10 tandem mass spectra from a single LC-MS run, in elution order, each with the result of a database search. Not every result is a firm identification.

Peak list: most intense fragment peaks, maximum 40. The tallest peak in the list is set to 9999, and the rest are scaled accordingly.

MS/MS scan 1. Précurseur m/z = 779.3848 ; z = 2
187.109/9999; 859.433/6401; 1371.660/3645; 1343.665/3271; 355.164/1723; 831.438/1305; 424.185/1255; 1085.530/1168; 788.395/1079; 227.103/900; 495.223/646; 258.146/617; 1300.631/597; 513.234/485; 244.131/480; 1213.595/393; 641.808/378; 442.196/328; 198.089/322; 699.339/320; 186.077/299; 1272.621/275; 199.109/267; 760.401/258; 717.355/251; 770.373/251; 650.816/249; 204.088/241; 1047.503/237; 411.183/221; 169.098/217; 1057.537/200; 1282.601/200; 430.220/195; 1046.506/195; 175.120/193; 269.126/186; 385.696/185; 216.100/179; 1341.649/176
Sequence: SRPSTSTAAPEQSAPA (90%)
Matched peaks: y2 187.109; b9 859.433; b14 1371.660; a14 1343.665; int. PEQ 355.164; a9 831.438; b11 1085.530; b8 788.395; int. PE 227.103; y3 258.146; b13 1300.631; int. PEQSA 513.234; int. TAA 244.131; b12 1213.595; b13-H2O²⁺ 641.808; int. PEQS 442.196; int. QS-H2O 198.089; y7 699.339; a13 1272.621; int. PE-CO 199.109; a8 760.401; b7 717.355; y8 770.373; b13²⁺ 650.816; y2-H2O 169.098; a11 1057.537; b13-H2O 1282.601; b9²⁺ 430.220; b8-H2O²⁺ 385.696; int. QS 216.100

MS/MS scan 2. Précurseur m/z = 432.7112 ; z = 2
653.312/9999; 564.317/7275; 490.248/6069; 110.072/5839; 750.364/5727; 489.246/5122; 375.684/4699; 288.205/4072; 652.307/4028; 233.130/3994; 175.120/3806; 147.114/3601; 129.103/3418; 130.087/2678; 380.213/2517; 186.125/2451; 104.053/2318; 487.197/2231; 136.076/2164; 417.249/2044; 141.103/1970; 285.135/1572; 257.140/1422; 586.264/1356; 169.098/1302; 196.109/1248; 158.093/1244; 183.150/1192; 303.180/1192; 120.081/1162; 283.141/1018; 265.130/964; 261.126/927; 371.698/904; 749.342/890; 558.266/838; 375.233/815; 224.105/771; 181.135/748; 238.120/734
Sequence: HFSDVMK picked at isotope +1 (65%) / something else (35%)
Matched peaks: imm. H 110.072; y1 147.114; y1-H2O 129.103; y1-NH3 130.087; imm. M 104.053; b4 487.197; b2 285.135; a2 257.140; b5 586.264; imm. F 120.081; y2-NH3 261.126; a5 558.266

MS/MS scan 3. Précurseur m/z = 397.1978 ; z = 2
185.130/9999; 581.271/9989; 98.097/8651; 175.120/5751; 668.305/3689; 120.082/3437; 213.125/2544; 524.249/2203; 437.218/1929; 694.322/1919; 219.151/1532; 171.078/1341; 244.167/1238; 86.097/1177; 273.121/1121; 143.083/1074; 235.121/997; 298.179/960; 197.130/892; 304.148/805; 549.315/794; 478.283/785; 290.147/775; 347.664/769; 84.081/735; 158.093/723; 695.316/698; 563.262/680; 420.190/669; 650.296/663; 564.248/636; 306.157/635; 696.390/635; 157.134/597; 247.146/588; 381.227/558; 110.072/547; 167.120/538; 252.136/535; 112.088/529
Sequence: [Delta:H(2)C(2)]-VSGSFDR (80%) / something else (20%)
Matched peaks: a2 185.130; y5 581.271; a1 98.097; y1 175.120; y6 668.305; imm. F 120.082; b2 213.125; y4 524.249; y3 437.218; y2-NH3 273.121; y2 290.147; y1-NH3 158.093; y5-H2O 563.262; y3-NH3 420.190; y6-H2O 650.296; y5-NH3 564.248; b3-H2O 252.136; imm. R-NH3 112.088

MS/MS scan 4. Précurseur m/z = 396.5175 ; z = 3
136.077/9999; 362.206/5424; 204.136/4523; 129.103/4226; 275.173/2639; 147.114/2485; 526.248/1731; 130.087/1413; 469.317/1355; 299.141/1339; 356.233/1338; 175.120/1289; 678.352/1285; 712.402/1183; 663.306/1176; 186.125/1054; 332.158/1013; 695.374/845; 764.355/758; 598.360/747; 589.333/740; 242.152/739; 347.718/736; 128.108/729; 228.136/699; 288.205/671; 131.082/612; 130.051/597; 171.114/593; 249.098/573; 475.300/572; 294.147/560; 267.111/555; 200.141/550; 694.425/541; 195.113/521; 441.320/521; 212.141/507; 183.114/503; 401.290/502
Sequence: YYPTHMYGR (75%) / something else (25%)
Matched peaks: imm. Y 136.077; y4 526.248; a2 299.141; y1 175.120; y5 663.306; y5²⁺ 332.158; y6 764.355

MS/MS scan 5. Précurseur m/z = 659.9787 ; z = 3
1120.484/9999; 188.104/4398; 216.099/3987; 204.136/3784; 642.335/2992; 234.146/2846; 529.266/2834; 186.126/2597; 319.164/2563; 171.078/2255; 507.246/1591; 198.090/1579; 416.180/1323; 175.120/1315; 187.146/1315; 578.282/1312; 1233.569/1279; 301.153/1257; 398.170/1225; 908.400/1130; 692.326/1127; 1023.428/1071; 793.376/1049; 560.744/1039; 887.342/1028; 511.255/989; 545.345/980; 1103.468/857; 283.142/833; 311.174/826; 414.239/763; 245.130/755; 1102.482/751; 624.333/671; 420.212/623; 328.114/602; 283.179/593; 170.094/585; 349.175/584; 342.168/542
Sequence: NTLDDGKIPDDTNASADSK picked at isotope +1 (99%)
Matched peaks: y11 1120.484; a2 188.104; b2 216.099; y2 234.146; int. GK 186.126; y5 507.246; b2-H2O 198.090; int. DDGK 416.180; y6 578.282; y12 1233.569; int. DGK 301.153; y9 908.400; y7 692.326; y10 1023.428; y8 793.376; y11²⁺ 560.744; b3-H2O 311.174; int. DGKI 414.239; y11-H2O 1102.482; y4 420.212; int. PDD 328.114; y3 349.175

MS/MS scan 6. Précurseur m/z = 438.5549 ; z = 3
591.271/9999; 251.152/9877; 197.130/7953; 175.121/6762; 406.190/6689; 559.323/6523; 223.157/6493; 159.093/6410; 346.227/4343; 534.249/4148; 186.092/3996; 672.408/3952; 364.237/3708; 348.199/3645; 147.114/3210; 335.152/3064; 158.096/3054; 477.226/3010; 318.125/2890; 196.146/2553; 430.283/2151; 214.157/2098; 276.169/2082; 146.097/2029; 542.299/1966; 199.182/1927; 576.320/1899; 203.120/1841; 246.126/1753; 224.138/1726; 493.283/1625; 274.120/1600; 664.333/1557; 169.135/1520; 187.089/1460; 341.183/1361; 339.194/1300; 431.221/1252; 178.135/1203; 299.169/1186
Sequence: HLIET[Dehydrated]FGGAAC[Carbamidomethyl]R (85%) / something else (15%)
Matched peaks: y6 591.271; b2 251.152; y1 175.121; y3 406.190; a2 223.157; b3-H2O 346.227; y5 534.249; b3 364.237; y2 335.152; y4 477.226; y2-NH3 318.125; b5 576.320; b4 493.283

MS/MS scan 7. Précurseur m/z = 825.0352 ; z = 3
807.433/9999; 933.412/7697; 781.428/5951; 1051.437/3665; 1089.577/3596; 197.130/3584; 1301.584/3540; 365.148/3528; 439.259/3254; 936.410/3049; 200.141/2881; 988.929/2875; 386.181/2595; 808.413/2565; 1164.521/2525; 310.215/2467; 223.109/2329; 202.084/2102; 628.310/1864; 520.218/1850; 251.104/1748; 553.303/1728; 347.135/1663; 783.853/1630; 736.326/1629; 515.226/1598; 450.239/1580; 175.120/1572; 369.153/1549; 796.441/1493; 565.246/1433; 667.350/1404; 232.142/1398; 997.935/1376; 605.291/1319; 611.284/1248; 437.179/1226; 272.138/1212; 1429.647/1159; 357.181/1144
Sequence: YSNIEPSDHQHLDAEMQGNMR picked at isotope +1 (99%)
Matched peaks: y16²⁺ 933.412; y9 1051.437; y11 1301.584; b3 365.148; y8 936.410; y17-H2O²⁺ 988.929; y10 1164.521; a2 223.109; int. SN 202.084; b2 251.104; b3-H2O 347.135; y13²⁺ 783.853; y6 736.326; y1 175.120; y17²⁺ 997.935; y5 605.291; int. PSDH 437.179; y12 1429.647; int. NIE 357.181

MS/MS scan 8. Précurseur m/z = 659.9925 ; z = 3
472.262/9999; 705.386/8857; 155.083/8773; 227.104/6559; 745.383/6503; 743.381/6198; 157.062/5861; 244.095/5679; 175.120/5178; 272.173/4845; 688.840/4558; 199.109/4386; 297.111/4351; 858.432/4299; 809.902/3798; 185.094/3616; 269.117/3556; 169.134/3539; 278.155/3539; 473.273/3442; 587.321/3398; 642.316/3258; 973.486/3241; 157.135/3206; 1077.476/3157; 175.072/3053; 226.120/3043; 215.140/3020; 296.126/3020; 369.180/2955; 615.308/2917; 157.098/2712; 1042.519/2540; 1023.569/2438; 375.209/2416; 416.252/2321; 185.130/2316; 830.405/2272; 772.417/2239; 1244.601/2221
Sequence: SSSPELFTNRDPSSPPMK picked at isotope +1 (99%)
Matched peaks: y4 472.262; y13²⁺ 745.383; y7 743.381; b2-H2O 157.062; b3-H2O 244.095; y12²⁺ 688.840; y15²⁺ 858.432; y14²⁺ 809.902; y2 278.155; b2 175.072; int. PSSP 369.180; y11²⁺ 615.308; y3 375.209

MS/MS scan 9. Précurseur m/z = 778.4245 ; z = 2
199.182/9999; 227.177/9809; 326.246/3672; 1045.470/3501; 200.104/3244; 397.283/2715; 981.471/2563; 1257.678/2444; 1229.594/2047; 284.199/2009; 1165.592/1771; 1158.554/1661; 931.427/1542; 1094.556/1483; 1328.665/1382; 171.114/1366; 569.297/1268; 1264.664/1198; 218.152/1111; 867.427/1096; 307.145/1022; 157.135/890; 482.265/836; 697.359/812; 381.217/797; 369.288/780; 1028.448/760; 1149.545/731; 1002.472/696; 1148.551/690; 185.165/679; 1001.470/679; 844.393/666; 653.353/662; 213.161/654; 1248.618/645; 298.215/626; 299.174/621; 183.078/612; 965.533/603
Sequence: LIVAINSM[Oxidation]QSTYAK picked at isotope +1 (90%)
Matched peaks: a2 199.182; b2 227.177; b3 326.246; y9 1045.470; b4 397.283; y9-CH4SO 981.471; y11 1229.594; int. IVA 284.199; y11-CH4SO 1165.592; y10 1158.554; y8 931.427; y10-CH4SO 1094.556; y12 1328.665; int. VA 171.114; y5 569.297; y12-CH4SO 1264.664; y2 218.152; y8-CH4SO 867.427; y4 482.265; y6 697.359; y3 381.217; a4 369.288; y9-NH3 1028.448; int. IV-CO 185.165; y7 844.393; int. IV 213.161; int. AIN 299.174

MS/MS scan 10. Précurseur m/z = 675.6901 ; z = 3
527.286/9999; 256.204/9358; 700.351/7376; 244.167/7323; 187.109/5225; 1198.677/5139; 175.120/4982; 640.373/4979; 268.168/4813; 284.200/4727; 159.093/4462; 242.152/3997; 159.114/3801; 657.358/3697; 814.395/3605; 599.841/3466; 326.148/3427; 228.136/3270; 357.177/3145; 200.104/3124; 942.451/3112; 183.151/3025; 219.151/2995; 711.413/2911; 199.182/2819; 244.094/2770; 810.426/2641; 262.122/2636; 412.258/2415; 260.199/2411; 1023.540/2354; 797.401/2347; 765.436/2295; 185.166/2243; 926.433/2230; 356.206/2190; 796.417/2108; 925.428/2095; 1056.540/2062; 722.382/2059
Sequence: VSVFFGGMPIQKDEEVLK picked at isotope +2 (60%) / something else (40%)
Matched peaks: b2 187.109; y10 1198.677; b3-H2O 268.168; a2 159.114; y10²⁺ 599.841; y2 260.199; y13²⁺ 722.382

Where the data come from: The sample is from Bombyx mori. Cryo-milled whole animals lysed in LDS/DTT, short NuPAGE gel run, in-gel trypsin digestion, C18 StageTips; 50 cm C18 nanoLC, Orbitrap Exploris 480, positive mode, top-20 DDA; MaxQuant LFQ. Experimental condition: material: whole animal; time: egg, freshly laid (white); stage: egg. The digest was prepared with trypsin. Setup: Orbitrap Exploris 480, HCD.